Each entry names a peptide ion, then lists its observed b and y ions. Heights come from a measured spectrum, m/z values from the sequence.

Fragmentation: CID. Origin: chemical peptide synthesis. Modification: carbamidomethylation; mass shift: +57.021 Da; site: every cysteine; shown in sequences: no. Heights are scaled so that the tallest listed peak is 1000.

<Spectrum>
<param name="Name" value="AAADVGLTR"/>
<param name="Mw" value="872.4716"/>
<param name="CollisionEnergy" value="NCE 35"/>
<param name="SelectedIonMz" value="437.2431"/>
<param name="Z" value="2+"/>
<mz_values>143.081 175.119 214.119 273.174 276.167 329.146 330.687 366.206 389.251 401.725 428.214 446.272 485.235 545.341 598.320 660.367 699.367 731.405 802.442</mz_values>
<intensity_values>149 34 87 13 142 198 4 171 113 73 649 1000 72 295 78 287 28 623 12</intensity_values>
<label>"b2" "y1" "b3" "y5^2+" "y2" "b4" "y6^2+" "y7^2+" "y3" "y8^2+" "b5" "y4" "b6" "y5" "b7" "y6" "b8" "y7" "y8"</label>
</Spectrum>

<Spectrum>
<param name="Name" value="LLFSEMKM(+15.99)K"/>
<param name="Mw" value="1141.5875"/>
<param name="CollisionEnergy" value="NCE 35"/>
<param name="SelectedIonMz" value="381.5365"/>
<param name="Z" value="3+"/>
<mz_values>147.113 227.175 277.145 294.148 341.667 385.183 422.243 425.231 461.276 498.748 515.259 553.284 590.318 682.326 721.359 769.358 849.454</mz_values>
<intensity_values>9 768 258 16 15 14 13 17 8 8 1000 34 25 20 1 13 1</intensity_values>
<label>"y1" "b2" "y4^2+" "y2" "y5^2+" "y6^2+" "y3" "b7^2+" "b4" "b8^2+" "y8^2+" "y4" "b5" "y5" "b6" "y6" "b7"</label>
</Spectrum>

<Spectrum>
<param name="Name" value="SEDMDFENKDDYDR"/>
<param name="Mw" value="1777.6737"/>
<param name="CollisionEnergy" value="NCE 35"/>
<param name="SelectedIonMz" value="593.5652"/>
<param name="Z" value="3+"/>
<mz_values>175.119 217.082 227.108 290.146 332.109 342.135 406.183 453.209 463.149 463.204 527.725 548.716 568.236 578.176 601.260 606.230 658.773 663.743 683.263 724.293 725.245 745.275 781.807 802.788 811.358 846.328 854.287 925.401 968.330 1211.452 1326.479</mz_values>
<intensity_values>3 69 1 2 33 1 6 16 34 34 19 5 15 20 44 8 87 8 21 122 23 1 1000 10 1 18 8 1 4 1 1</intensity_values>
<label>"y1" "b2" "y3^2+" "y2" "b3" "y5^2+" "y6^2+" "y3" "b4" "y7^2+" "y8^2+" "b9^2+" "y4" "b5" "y9^2+" "b10^2+" "y10^2+" "b11^2+" "y5" "y11^2+" "b6" "b12^2+" "y12^2+" "b13^2+" "y6" "y13^2+" "b7" "y7" "b8" "b10" "b11"</label>
</Spectrum>

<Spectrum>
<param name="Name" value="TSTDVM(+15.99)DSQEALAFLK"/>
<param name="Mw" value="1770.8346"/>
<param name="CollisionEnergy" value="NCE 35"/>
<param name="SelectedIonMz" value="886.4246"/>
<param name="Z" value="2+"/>
<mz_values>260.197 290.135 405.162 407.265 460.266 478.302 504.230 561.295 591.386 634.813 651.265 662.424 684.347 741.861 766.292 791.466 792.385 835.901 919.525 981.383 1006.557 1110.426 1121.584 1181.463 1268.619 1294.547 1365.584 1367.688 1482.714 1512.652 1583.762 1625.736</mz_values>
<intensity_values>54 6 83 417 29 490 131 27 223 88 95 253 115 63 325 237 742 107 181 55 359 120 626 118 1000 186 265 184 130 123 21 135</intensity_values>
<label>"y2" "b3" "b4" "y3" "y8^2+" "y4" "b5" "y10^2+" "y5" "y11^2+" "b6" "y6" "y12^2+" "y13^2+" "b7" "y7" "y14^2+" "y15^2+" "y8" "b9" "y9" "b10" "y10" "b11" "y11" "b12" "b13" "y12" "y13" "b14" "y14" "b15"</label>
</Spectrum>

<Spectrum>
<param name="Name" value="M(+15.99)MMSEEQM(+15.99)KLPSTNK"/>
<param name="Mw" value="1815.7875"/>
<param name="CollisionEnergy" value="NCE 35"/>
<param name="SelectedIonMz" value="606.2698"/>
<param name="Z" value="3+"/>
<mz_values>225.121 261.156 279.083 330.190 362.203 394.237 410.124 449.235 497.156 531.784 546.288 579.719 626.198 636.261 659.372 660.827 684.787 704.343 755.241 769.863 778.827 787.467 835.383 835.848 883.299 934.503 1030.335 1062.561 1158.430 1191.604 1271.514 1320.646 1407.678</mz_values>
<intensity_values>7 12 107 10 15 9 125 19 41 47 287 192 21 73 37 88 29 470 45 1000 31 31 165 165 12 13 20 5 8 1 4 1 1</intensity_values>
<label>"y4^2+" "y2" "b2" "y6^2+" "y3" "y7^2+" "b3" "y4" "b4" "y9^2+" "y5" "b9^2+" "b5" "b10^2+" "y6" "y11^2+" "b11^2+" "y12^2+" "b6" "y13^2+" "b13^2+" "y7" "y14^2+" "b14^2+" "b7" "y8" "b8" "y9" "b9" "y10" "b10" "y11" "y12"</label>
</Spectrum>

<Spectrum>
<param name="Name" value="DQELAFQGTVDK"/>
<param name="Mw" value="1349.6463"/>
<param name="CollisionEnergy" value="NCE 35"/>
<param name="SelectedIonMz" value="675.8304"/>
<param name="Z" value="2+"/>
<mz_values>244.093 262.140 324.172 361.208 373.135 433.224 462.256 486.219 519.277 554.288 557.257 618.317 647.336 704.325 794.404 832.384 865.441 889.405 978.525 990.453 1089.521 1107.568 1204.548 1235.627</mz_values>
<intensity_values>149 80 2 69 285 6 97 331 468 29 404 41 306 206 925 211 1000 77 453 71 88 422 54 1</intensity_values>
<label>"b2" "y2" "y6^2+" "y3" "b3" "y8^2+" "y4" "b4" "y5" "y10^2+" "b5" "y11^2+" "y6" "b6" "y7" "b7" "y8" "b8" "y9" "b9" "b10" "y10" "b11" "y11"</label>
</Spectrum>